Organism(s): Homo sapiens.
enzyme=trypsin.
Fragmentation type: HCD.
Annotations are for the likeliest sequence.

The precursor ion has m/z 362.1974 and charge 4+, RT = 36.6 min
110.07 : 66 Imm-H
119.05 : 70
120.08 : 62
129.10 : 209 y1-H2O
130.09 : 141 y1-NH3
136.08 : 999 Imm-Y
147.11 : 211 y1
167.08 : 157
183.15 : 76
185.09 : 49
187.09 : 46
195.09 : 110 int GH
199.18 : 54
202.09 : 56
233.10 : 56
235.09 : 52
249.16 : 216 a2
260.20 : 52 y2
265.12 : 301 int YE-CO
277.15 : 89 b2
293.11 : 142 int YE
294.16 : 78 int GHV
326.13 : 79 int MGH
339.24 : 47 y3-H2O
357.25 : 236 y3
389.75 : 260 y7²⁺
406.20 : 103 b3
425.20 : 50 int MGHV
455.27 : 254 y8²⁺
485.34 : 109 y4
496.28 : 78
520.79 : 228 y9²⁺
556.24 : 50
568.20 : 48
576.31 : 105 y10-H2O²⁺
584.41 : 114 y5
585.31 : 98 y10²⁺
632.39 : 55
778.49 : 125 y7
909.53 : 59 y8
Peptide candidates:
1. IYEMMGHVKPIK [99%]
PTMs: none
Formula: C66H108N16O16S2
Calculated mass: 1444.7571 Da
Bonds covered: 9 of 11
Source protein: UDP-GalNAc:beta-1,3-N-acetylgalactosaminyltransferase 1 (B3GALNT1, O75752)
Protein positions: 253-264
Taxon: Homo sapiens
Observed mass: 1444.760 Da